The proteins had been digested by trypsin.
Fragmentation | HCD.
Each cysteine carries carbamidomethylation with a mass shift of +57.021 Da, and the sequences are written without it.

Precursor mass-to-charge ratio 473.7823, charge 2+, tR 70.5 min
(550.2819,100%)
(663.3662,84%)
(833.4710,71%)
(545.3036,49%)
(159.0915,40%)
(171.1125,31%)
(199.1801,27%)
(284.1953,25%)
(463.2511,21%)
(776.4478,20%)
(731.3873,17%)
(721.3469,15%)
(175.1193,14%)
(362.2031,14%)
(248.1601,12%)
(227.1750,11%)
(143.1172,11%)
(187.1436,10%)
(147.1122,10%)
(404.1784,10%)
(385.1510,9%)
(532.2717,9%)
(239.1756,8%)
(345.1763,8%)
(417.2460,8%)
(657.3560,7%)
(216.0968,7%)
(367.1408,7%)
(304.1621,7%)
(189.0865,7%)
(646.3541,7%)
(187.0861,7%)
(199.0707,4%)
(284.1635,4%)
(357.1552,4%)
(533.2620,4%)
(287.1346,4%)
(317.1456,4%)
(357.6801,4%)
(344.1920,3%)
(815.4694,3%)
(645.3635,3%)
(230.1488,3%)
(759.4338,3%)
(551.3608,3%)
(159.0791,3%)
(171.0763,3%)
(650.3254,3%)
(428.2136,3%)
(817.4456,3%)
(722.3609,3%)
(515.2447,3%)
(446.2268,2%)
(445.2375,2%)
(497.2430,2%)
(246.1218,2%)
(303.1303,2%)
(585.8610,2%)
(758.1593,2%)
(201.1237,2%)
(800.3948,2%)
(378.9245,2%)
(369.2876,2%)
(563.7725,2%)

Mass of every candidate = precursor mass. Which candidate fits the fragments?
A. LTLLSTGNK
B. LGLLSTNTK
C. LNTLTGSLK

Answer: B
Series b and y, matched ions: 3 for A, 10 for B and 3 for C.

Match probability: 0.99
Ion assignments:
550.28  y5
663.37  y6
833.47  y8
171.11  b2
199.18  internal-LL-CO
284.20  b3
463.25  y4
776.45  y7
362.20  y3
248.16  y2
227.18  internal-LL
143.12  a2
147.11  y1
404.18  internal-STNT
532.27  y5-H2O
345.18  y3-NH3
216.10  internal-TN
189.09  internal-ST
317.15  internal-TNT
344.19  y3-H2O
230.15  y2-H2O
171.08  internal-ST-H2O
446.23  y4-NH3
445.24  y4-H2O
303.13  internal-STN
201.12  internal-LS